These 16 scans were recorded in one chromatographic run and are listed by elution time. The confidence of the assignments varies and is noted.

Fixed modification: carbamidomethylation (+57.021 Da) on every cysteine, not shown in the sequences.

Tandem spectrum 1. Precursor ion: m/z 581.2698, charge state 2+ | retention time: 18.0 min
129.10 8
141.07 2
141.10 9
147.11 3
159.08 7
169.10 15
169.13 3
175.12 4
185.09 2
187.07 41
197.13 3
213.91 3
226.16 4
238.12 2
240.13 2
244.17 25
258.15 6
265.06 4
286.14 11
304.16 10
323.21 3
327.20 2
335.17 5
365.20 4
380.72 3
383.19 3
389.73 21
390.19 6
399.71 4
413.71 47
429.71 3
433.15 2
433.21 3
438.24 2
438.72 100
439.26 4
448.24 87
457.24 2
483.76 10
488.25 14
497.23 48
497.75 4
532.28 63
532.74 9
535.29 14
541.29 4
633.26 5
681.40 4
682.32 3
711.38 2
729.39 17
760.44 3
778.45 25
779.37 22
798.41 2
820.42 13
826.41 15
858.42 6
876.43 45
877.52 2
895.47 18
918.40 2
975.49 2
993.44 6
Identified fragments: 175.12 y1 +R | 304.16 y2 +E | 433.21 y3 +E | 729.39 y6 +PAK | 365.20 y6 2+ | 993.44 y8 +PS(+79.97) | 497.23 y8 2+ | 532.74 y9 2+ +A | 169.10 b2 +PA | 433.15 b4 +PS(+79.97) | 711.38 y6-H2O | 798.41 y7-H3PO4 | 399.71 y7-H3PO4 2+ | 895.47 y8-H3PO4 | 448.24 y8-H3PO4 2+ | 483.76 y9-H3PO4 2+ | 335.17 b4-H3PO4 | 141.10 a2 | 532.28 p-H3PO4 2+
Peptide: PAPS(+79.97)PAKEER
ID confidence: secure, 99%
Alternatives: n/a
Chemical formula: C46H77N14O19P
Explained intensity: 39%
Species: Homo sapiens
Order taken from the database: P3-S4, P5-K7

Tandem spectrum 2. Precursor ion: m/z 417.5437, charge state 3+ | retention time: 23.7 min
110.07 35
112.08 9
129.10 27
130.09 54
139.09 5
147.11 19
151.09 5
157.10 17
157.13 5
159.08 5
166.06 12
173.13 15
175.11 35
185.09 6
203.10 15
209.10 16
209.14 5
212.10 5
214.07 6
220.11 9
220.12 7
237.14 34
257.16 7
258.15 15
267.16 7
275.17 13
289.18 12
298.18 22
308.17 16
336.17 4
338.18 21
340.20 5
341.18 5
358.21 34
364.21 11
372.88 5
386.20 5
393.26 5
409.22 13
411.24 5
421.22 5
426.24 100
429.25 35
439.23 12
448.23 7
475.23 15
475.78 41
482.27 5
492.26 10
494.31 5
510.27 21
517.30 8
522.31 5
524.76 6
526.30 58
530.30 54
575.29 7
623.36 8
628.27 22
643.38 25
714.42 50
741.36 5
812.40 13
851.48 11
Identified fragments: 147.11 y1 +K | 275.17 y2 +Q | 628.27 y5 +TAT(+79.97) | 741.36 y6 +I | 812.40 y7 +A | 475.23 y8 2+ +H | 524.76 y9 2+ +V | 575.29 y10 2+ +T | 203.10 b2 +TT | 439.23 b4 +VH | 220.12 b4 2+ | 510.27 b5 +A | 623.36 b6 +I | 129.10 y1-H2O | 130.09 y1-NH3 | 257.16 y2-H2O | 258.15 y2-NH3 | 358.21 y3-H3PO4 | 429.25 y4-H3PO4 | 530.30 y5-H3PO4 | 643.38 y6-H3PO4 | 714.42 y7-H3PO4 | 851.48 y8-H3PO4 | 426.24 y8-H3PO4 2+ | 475.78 y9-H3PO4 2+ | 526.30 y10-H3PO4 2+ | 185.09 b2-H2O | 421.22 b4-H2O | 492.26 b5-H2O | 175.11 a2 | 411.24 a4 | 482.27 a5 | 209.10 int. HA | 209.14 int. VH-CO | 237.14 int. VH | 308.17 int. VHA | 338.18 int. TVH | 409.22 int. TVHA | 110.07 imm. H
Peptide: TTVHAITAT(+79.97)QK
ID confidence: secure, 98%
Alternatives: n/a
Chemical formula: C50H88N15O20P
Explained intensity: 81%
Species: Homo sapiens
Order taken from the database: T7-T9

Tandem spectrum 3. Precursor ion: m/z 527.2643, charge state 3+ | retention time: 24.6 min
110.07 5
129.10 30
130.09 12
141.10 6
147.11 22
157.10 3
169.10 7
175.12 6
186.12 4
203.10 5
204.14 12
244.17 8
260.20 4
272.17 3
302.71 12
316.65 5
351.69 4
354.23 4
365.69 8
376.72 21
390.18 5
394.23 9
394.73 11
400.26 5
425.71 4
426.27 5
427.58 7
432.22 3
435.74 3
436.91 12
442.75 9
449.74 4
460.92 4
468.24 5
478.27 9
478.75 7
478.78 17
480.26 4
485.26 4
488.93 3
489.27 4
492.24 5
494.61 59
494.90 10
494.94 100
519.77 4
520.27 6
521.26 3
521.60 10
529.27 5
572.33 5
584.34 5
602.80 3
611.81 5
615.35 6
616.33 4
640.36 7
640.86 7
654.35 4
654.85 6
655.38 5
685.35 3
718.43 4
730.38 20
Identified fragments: 147.11 y1 +K | 260.20 y2 +L | 425.71 y8 2+ | 203.10 b2 +TT | 730.38 b6 | 365.69 b6 2+ | 449.74 b8 2+ +PA | 485.26 b9 2+ +A | 129.10 y1-H2O | 130.09 y1-NH3 | 426.27 y4-H2O | 584.34 y6-H3PO4 | 655.38 y7-H3PO4 | 376.72 y8-H3PO4 2+ | 640.36 y12-H3PO4 2+ | 519.77 b10-H3PO4 2+ | 611.81 b12-H3PO4 2+ | 494.61 p-H3PO4 3+ | 521.26 p-H2O 3+ | 110.07 imm. H | 494.94 p-H3PO4 3+ isotope | 640.86 y12-H3PO4 2+ isotope
Peptide: TTHRPHPAAS(+79.97)PSLK
ID confidence: probable, 95%
Alternatives: TTHRPHPAASPS(+79.97)LK, outside chance, 5%
Chemical formula: C65H107N22O22P
Explained intensity: 56%
Species: Homo sapiens
Order taken from the database: H3-H6, P7-A8, S10-S12

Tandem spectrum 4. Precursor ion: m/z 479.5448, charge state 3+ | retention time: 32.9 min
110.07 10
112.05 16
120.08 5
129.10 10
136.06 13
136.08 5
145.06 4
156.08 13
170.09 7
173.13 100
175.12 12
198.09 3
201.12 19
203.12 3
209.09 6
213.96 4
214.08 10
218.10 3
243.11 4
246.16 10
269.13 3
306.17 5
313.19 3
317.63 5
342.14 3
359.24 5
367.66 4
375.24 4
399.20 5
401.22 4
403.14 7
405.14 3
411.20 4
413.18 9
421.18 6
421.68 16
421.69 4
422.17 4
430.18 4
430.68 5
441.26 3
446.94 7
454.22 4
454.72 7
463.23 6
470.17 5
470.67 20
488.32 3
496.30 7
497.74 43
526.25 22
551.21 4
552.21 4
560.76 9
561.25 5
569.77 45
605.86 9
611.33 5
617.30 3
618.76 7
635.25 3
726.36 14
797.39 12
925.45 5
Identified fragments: 175.12 y1 +R | 246.16 y2 +A | 359.24 y3 +I | 496.30 y4 +H | 611.33 y5 +D | 306.17 y5 2+ | 726.36 y6 +D | 797.39 y7 +A | 399.20 y7 2+ | 925.45 y8 +Q | 463.23 y8 2+ | 618.76 y11 2+ +SGS(+79.97) | 201.12 b2 +SL | 454.22 y8-H2O 2+ | 454.72 y8-NH3 2+ | 497.74 y9-H3PO4 2+ | 526.25 y10-H3PO4 2+ | 569.77 y11-H3PO4 2+ | 173.13 a2 | 145.06 int. SG | 110.07 imm. H
Peptide: SLSGS(+79.97)QADDHIAR
ID confidence: secure, 98%
Alternatives: n/a
Chemical formula: C54H90N19O25P
Explained intensity: 57%
Species: Homo sapiens
Order taken from the database: S1-L2, S3-S5

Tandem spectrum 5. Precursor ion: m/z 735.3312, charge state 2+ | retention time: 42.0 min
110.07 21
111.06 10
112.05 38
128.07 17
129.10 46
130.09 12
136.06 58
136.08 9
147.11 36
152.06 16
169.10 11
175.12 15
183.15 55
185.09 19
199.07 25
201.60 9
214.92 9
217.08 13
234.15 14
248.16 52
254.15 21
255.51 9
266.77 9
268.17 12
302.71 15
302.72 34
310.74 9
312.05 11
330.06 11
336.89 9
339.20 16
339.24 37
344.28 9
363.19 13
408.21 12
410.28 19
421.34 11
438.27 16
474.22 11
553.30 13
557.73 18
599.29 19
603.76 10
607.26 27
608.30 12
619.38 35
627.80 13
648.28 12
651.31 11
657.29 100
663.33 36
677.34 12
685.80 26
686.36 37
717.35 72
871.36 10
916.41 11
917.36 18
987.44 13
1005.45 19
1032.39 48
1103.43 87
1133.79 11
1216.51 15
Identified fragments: 147.11 y1 +K | 234.15 y2 +S | 408.21 y4 +SS | 663.33 y7 +PAS | 917.36 y9 +SS(+79.97) | 1032.39 y10 +D | 1103.43 y11 +A | 1216.51 y12 +I | 657.29 y13 2+ +P | 685.80 y14 2+ +G | 254.15 b3 +VGP | 438.27 b5 +IA | 553.30 b6 +D | 130.09 y1-NH3 | 1005.45 y11-H3PO4 | 608.30 y13-H3PO4 2+ | 648.28 y13-H2O 2+ | 129.10 a2 | 410.28 a5 | 268.17 int. GPI | 339.20 int. GPIA
Peptide: VGPIADSS(+79.97)PASSSSK
ID confidence: favoured, 75%
Alternatives: VGPIADS(+79.97)SPASSSSK, outside chance, 20%
Species: Homo sapiens

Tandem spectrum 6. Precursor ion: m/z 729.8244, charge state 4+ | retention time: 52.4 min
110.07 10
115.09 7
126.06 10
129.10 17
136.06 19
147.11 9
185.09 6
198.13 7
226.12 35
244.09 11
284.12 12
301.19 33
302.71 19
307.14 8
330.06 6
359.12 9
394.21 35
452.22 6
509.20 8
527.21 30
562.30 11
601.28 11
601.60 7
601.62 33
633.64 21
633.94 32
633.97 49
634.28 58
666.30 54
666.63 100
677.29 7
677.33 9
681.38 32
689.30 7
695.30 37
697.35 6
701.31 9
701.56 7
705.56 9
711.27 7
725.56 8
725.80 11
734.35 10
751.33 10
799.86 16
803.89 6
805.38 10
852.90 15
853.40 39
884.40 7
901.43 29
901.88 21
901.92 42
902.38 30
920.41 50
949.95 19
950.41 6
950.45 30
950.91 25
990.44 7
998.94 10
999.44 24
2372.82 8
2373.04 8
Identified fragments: 147.11 y1 +K | 301.19 y3 +PG | 711.27 y7 | 901.88 y17 2+ | 601.60 y17 3+ | 950.41 y18 2+ +P | 633.94 y18 3+ | 998.94 y19 2+ +P | 666.30 y19 3+ | 705.56 y28 4+ | 226.12 b2 +PQ | 394.21 b4 +PA | 562.30 b6 +PA | 677.33 b7 +D | 734.35 b8 +G | 805.38 b9 +A | 920.41 b10 +D | 129.10 y1-H2O | 852.90 y17-H3PO4 2+ | 901.43 y18-H3PO4 2+ | 949.95 y19-H3PO4 2+ | 198.13 a2 | 244.09 int. ADG | 284.12 int. PAD | 359.12 int. DGAD | 452.22 int. PAPAD | 527.21 int. PADGAD | 634.28 y18 3+ isotope | 666.63 y19 3+ isotope | 901.92 y18-H3PO4 2+ isotope | 902.38 y17 2+ isotope | 950.45 y19-H3PO4 2+ isotope
Peptide: PQPAPADGADPPPAEEPEARPDGEGS(+79.97)PGK
ID confidence: probable, 90%
Alternatives: n/a
Chemical formula: C120H183N34O49P
Explained intensity: 61%
Species: Homo sapiens
Order taken from the database: P3-A4, P5-A6, P13-D22, G23-S26, P27-G28

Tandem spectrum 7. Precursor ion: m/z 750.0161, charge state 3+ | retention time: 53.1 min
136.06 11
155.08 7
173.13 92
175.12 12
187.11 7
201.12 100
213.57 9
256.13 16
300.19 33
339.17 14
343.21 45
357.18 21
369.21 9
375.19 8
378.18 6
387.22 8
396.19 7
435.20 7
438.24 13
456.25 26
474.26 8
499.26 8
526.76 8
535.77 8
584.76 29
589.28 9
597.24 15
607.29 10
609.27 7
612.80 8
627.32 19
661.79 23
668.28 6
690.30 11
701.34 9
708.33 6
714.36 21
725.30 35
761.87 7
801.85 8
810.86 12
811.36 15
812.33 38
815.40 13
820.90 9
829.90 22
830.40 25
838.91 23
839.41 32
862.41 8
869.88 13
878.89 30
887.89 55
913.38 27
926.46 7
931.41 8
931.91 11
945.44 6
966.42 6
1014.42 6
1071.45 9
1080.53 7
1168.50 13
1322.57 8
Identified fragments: 175.12 y1 +R | 343.21 y3 +PA | 597.24 y5 +SS(+79.97) | 668.28 y6 +A | 725.30 y7 +G | 812.33 y8 +S | 913.38 y9 +T | 1014.42 y10 +T | 1071.45 y11 +G | 1168.50 y12 +P | 584.76 y12 2+ | 1322.57 y14 +PG | 661.79 y14 2+ | 690.30 y15 2+ +G | 810.86 y18 2+ +PGS | 887.89 y20 2+ +PG | 931.41 y21 2+ +S | 201.12 b2 +TV | 300.19 b3 +V | 387.22 b4 +S | 474.26 b5 +S | 926.46 b11 | 1080.53 b13 +PG | 499.26 y5-H3PO4 | 627.32 y7-H3PO4 | 714.36 y8-H3PO4 | 815.40 y9-H3PO4 | 535.77 y12-H3PO4 2+ | 612.80 y14-H3PO4 2+ | 761.87 y18-H3PO4 2+ | 801.85 y18-H2O 2+ | 838.91 y20-H3PO4 2+ | 878.89 y20-H2O 2+ | 966.42 y22-NH3 2+ | 369.21 b4-H2O | 456.25 b5-H2O | 173.13 a2 | 155.08 int. PG | 187.11 int. VS | 256.13 int. PGT | 339.17 int. SPGP | 357.18 int. PGTT | 396.19 int. PGPGS | 811.36 y18 2+ isotope | 839.41 y20-H3PO4 2+ isotope | 931.91 y21 2+ isotope
Peptide: TVVSSPGPGSGPGPGTTSGASS(+79.97)PAR
ID confidence: probable, 85%
Alternatives: TVVSSPGPGSGPGPGTTSGAS(+79.97)SPAR, outside chance, 15%
Chemical formula: C89H147N28O38P
Explained intensity: 83%
Species: Homo sapiens
Order taken from the database: T1-V2, P6-G7, P8-S10, P12-G13, S21-S22, P23-A24

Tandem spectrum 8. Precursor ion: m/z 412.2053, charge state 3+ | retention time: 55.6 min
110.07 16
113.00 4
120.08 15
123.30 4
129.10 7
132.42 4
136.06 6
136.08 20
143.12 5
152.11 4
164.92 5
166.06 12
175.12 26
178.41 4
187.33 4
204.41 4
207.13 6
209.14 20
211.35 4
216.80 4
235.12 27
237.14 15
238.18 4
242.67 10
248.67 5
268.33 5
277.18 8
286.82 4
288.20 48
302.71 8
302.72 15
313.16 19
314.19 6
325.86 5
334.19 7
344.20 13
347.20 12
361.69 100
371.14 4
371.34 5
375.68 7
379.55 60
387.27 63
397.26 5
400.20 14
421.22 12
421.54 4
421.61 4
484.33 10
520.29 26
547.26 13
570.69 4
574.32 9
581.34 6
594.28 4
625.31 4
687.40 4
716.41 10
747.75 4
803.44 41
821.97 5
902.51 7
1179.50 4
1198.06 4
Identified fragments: 175.12 y1 +R | 288.20 y2 +I | 387.27 y3 +V | 484.33 y4 +P | 242.67 y4 2+ | 235.12 b2 +PH | 334.19 b3 +V | 421.22 b4 +S | 277.18 y5-H3PO4 2+ | 716.41 y6-H3PO4 | 803.44 y7-H3PO4 | 902.51 y8-H3PO4 | 520.29 y9-H3PO4 2+ | 375.68 b7-H3PO4 2+ | 207.13 a2 | 379.55 p-H3PO4 3+ | 209.14 int. HV-CO | 237.14 int. HV | 110.07 imm. H | 136.08 imm. Y
Peptide: PHVSYS(+79.97)PVIR
ID confidence: secure, 99%
Alternatives: n/a
Chemical formula: C53H84N15O17P
Explained intensity: 53%
Species: Homo sapiens
Order taken from the database: P1-H2, Y5-S6

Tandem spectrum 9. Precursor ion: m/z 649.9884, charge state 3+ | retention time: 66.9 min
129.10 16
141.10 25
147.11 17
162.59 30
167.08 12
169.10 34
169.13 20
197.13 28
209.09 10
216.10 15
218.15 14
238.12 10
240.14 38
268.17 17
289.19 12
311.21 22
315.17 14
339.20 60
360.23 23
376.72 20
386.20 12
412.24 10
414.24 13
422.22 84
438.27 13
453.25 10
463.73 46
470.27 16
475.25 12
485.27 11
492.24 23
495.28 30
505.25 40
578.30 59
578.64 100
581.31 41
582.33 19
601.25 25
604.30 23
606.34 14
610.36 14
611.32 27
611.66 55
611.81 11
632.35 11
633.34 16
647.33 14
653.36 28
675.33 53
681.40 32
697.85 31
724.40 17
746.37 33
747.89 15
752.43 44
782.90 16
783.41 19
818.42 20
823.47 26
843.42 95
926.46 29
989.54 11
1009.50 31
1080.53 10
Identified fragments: 147.11 y1 +K | 218.15 y2 +A | 289.19 y3 +A | 360.23 y4 +A | 475.25 y5 +D | 604.30 y6 +E | 675.33 y7 +A | 746.37 y8 +A | 843.42 y9 +P | 422.22 y9 2+ | 197.13 b2 +VP | 268.17 b3 +A | 339.20 b4 +A | 438.27 b5 +V | 610.36 b7 +TA | 681.40 b8 +A | 752.43 b9 +A | 823.47 b10 +A | 129.10 y1-H2O | 926.46 y10-H3PO4 | 463.73 y10-H3PO4 2+ | 169.13 a2 | 311.21 a4 | 141.10 int. PA-CO | 169.10 int. PA | 240.14 int. PAA | 315.17 int. TAAA
Peptide: VPAAVTAAAATT(+79.97)PAAEDAAAK
ID confidence: probable, 95%
Alternatives: n/a
Chemical formula: C80H135N22O32P
Explained intensity: 50%
Species: Homo sapiens
Order taken from the database: V1-P2, T6-A7, T11-T12

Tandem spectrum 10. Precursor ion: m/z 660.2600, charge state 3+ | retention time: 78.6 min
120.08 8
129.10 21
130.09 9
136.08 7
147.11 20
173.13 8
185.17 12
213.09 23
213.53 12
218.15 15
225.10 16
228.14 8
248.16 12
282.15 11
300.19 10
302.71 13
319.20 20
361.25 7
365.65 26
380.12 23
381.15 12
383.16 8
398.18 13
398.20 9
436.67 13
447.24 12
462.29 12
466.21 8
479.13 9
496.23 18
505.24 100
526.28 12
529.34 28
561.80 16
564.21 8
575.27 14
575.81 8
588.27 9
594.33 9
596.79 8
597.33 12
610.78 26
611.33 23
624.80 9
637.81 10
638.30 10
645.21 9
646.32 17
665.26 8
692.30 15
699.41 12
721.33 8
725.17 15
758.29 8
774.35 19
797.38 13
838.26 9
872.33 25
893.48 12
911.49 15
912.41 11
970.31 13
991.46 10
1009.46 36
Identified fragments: 147.11 y1 +K | 218.15 y2 +A | 319.20 y3 +T | 529.34 y5 +PI | 797.38 y7 +TS(+79.97) | 912.41 y8 +D | 1009.46 y9 +P | 505.24 y9 2+ | 225.10 b2 +SH | 479.13 b4 +SS(+79.97) | 970.31 b8 | 129.10 y1-H2O | 130.09 y1-NH3 | 699.41 y7-H3PO4 | 911.49 y9-H3PO4 | 991.46 y9-H2O | 496.23 y9-H2O 2+ | 381.15 b4-H3PO4 | 645.21 b6-H3PO4 | 725.17 b6-H2O | 758.29 b7-H3PO4 | 838.26 b7-H2O | 872.33 b8-H3PO4 | 436.67 b8-H3PO4 2+ | 213.09 int. PD | 228.14 int. LN
Peptide: SHSS(+79.97)PS(+79.97)LNPDTS(+79.97)PITAK
ID confidence: uncertain, 60%
Alternatives: SHS(+79.97)SPS(+79.97)LNPDTS(+79.97)PITAK, outside chance, 20%; SHSS(+79.97)PS(+79.97)LNPDT(+79.97)SPITAK, outside chance, 10%
Species: Homo sapiens

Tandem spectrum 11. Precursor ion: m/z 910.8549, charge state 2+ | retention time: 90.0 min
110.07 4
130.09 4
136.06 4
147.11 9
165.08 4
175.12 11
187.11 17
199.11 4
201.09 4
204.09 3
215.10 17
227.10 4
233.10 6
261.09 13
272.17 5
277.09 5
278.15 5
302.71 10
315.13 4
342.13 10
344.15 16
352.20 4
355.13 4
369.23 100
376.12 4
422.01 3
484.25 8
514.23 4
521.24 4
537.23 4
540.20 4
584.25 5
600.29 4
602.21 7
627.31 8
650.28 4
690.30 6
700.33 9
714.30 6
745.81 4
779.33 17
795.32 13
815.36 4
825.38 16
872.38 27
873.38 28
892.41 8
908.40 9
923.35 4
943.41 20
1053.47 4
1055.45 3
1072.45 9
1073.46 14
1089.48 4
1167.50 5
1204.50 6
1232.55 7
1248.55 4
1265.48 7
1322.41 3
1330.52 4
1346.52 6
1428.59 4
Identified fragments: 175.12 y1 +R | 272.17 y2 +P | 369.23 y3 +P | 484.25 y4 +D | 700.33 y6 +TD | 815.36 y7 +D | 872.38 y8 +G | 943.41 y9 +A | 1072.45 y10 +E | 227.10 b2 +PE | 342.13 b3 +D | 602.21 b5 +ME | 352.20 y3-NH3 | 1330.52 y12-H2O | 199.11 a2 | 376.12 int. EDM | 873.38 y8 isotope
Peptide: PEDMEM(+15.99)EAGDTDDPPR
ID confidence: secure, 98%
Alternatives: n/a
Chemical formula: C71H109N19O33S2
Explained intensity: 45%
Species: Homo sapiens
Order taken from the database: P1-E2, M4-E5, T11-D12

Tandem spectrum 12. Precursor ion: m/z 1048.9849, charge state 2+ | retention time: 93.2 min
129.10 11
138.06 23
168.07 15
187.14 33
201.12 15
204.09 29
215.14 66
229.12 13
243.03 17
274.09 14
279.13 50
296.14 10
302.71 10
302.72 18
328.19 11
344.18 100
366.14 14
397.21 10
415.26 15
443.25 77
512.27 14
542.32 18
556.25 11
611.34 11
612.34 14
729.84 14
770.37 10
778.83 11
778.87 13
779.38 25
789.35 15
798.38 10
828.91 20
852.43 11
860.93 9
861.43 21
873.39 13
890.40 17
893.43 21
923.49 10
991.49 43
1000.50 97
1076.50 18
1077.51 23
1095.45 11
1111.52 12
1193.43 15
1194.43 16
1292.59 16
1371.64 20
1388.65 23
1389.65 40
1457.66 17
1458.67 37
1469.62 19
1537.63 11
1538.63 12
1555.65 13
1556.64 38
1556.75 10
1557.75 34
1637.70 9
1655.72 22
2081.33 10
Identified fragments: 279.13 y2 +PY | 789.35 y8 | 890.40 y9 +T | 1076.50 y11 +SV | 1388.65 y14 +PSQ | 1555.65 y15 +S(+79.97) | 215.14 b2 +TL | 344.18 b3 +E | 443.25 b4 +V | 542.32 b5 +V | 556.25 y5-H2O | 1457.66 y15-H3PO4 | 1537.63 y15-H2O | 1538.63 y15-NH3 | 1556.75 y16-H3PO4 | 1637.70 y16-NH3 | 778.87 y16-H3PO4 2+ | 611.34 b6-H3PO4 | 923.49 b9-H3PO4 | 860.93 b18-H3PO4 2+ | 187.14 a2 | 415.26 a4 | 201.12 int. VT | 229.12 int. EV | 296.14 int. GHT | 328.19 int. EVV | 366.14 int. VVS(+79.97) | 1077.51 y11 isotope
Peptide: TLEVVS(+79.97)PSQSVTGSAGHTPY
ID confidence: probable, 90%
Alternatives: n/a
Chemical formula: C87H138N23O35P
Explained intensity: 46%
Species: Homo sapiens
Order taken from the database: T1-L2, P7-Q9, S10-V11, G13-T18, P19-Y20

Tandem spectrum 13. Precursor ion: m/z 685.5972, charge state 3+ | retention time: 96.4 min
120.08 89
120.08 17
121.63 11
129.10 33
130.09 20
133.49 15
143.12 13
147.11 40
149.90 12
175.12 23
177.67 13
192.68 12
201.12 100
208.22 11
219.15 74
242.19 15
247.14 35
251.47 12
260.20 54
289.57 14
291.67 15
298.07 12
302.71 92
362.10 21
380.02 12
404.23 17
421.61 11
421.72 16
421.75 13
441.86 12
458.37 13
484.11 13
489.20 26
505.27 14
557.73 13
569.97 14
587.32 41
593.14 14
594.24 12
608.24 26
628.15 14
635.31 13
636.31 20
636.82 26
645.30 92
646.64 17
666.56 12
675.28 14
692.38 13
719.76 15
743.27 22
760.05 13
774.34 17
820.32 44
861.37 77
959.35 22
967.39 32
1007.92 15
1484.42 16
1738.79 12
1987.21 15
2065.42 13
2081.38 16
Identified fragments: 175.12 y1 +R | 404.23 y3 +TQ | 743.27 y6 +GS(+79.97)D | 959.35 y8 +SE | 247.14 b2 +FV | 608.24 b5 +MDD | 820.32 b7 +PD | 967.39 b8 +F | 645.30 y6-H3PO4 | 774.34 y7-H3PO4 | 861.37 y8-H3PO4 | 675.28 y12-H3PO4 2+ | 219.15 a2 | 362.10 int. MDD | 489.20 int. PDFE | 120.08 imm. F
Peptide: FVMDDPDFESEGS(+79.97)DTQR
ID confidence: secure, 98%
Alternatives: n/a
Chemical formula: C82H120N21O37PS
Explained intensity: 40%
Species: Homo sapiens
Order taken from the database: F1-V2, M3-D5, P6-D7, S10-E11, G12-D14, T15-Q16

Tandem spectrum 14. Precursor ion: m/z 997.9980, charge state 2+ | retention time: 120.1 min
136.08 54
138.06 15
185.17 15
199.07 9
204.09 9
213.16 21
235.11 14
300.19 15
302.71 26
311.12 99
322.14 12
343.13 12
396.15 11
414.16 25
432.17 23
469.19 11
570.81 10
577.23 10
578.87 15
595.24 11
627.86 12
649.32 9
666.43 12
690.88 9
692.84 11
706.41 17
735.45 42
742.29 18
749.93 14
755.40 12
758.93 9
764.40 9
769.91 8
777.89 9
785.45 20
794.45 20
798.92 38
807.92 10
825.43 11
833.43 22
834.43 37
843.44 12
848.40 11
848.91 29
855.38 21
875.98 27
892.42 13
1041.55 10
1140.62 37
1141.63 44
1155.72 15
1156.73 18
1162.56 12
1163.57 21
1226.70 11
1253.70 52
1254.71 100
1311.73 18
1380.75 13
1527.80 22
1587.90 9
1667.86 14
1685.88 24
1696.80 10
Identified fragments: 311.12 y2 +YE | 469.19 y4 +SA | 742.29 y7 +GSE | 855.38 y8 +I | 1162.56 y11 +PPL | 848.40 y15 2+ | 213.16 b2 +VL | 300.19 b3 +S | 666.43 b6 +PLR | 833.43 b7 +S(+79.97) | 1140.62 b10 +PPL | 570.81 b10 2+ | 1253.70 b11 +I | 735.45 b7-H3PO4 | 1155.72 b11-H3PO4 | 1667.86 b16-NH3 | 834.43 b16-NH3 2+ | 185.17 a2 | 235.11 int. AY | 322.14 int. SAY | 136.08 imm. Y | 1141.63 b10 isotope | 1156.73 b11-H3PO4 isotope
Peptide: VLSPLRS(+79.97)PPLIGSESAYE
ID confidence: probable, 90%
Alternatives: n/a
Chemical formula: C86H140N21O31P
Explained intensity: 46%
Species: Homo sapiens
Order taken from the database: V1-L2, P4-R6, P8-L10, G12-E14, S15-A16, Y17-E18

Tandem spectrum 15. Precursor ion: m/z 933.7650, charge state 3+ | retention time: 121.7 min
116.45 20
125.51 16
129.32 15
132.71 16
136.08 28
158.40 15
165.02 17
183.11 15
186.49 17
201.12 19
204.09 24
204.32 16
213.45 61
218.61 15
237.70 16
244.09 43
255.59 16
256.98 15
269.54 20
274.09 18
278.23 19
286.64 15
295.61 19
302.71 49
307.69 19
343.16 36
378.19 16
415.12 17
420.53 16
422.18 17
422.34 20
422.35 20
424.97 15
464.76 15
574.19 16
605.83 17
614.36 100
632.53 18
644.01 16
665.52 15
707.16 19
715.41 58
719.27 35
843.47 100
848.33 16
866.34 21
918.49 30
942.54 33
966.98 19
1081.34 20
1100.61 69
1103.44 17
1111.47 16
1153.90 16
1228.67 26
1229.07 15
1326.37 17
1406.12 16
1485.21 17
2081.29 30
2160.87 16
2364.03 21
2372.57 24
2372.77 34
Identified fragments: 614.36 y6 | 307.69 y6 2+ | 715.41 y7 +T | 843.47 y8 +Q | 942.54 y9 +V | 1100.61 y11 +GT | 1228.67 y12 +Q | 966.98 y18 2+ | 244.09 b2 +DQ | 343.16 b3 +V | 719.27 b6 +SCE | 866.34 b7 +F | 605.83 y12-H2O 2+ | 848.33 b7-H2O | 2364.03 b21-NH3
Peptide: DQVSCEFPS(+79.97)PETIQGTVQTPVTAAR with an M+1 precursor
ID confidence: favoured, 70%
Alternatives: DQVSCEFPSPET(+79.97)IQGTVQTPVTAAR with an M+1 precursor, outside chance, 20%
Species: Homo sapiens

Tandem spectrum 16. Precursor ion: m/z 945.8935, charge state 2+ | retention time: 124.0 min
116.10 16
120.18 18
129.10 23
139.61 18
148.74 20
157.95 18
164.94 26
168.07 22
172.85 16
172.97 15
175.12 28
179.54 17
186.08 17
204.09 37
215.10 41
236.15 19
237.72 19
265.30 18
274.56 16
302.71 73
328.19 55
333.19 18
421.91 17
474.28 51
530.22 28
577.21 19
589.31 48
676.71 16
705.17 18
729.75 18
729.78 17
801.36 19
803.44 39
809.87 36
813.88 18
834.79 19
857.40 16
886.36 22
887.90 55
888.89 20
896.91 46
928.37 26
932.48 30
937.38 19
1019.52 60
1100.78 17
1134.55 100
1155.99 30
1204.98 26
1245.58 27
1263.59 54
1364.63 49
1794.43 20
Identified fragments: 175.12 y1 +R | 474.28 y3 +WL | 589.31 y4 +D | 803.44 y6 +LT | 932.48 y7 +E | 1019.52 y8 +S | 1134.55 y9 +D | 1263.59 y10 +E | 1364.63 y11 +T | 1245.58 y10-H2O | 809.87 y14-H3PO4 2+ | 530.22 b6-H3PO4 | 896.91 p-H3PO4 2+ | 937.38 p-NH3 2+
Peptide: SSGT(+79.97)NTEDSELTDWLR
ID confidence: favoured, 80%
Alternatives: S(+79.97)SGTNTEDSELTDWLR, outside chance, 10%; SS(+79.97)GTNTEDSELTDWLR, outside chance, 10%
Species: Homo sapiens

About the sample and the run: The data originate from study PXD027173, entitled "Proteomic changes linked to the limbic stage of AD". The sample was prepared from Homo sapiens. Conditions of this sample: material: brain tissue, perirhinal cortex; clinical group: Alzheimer's disease (Braak stage III-IV); extract: Fe(III)-IMAC phosphopeptide enrichment. Enzyme: trypsin. These are HCD spectra acquired on Q Exactive HF.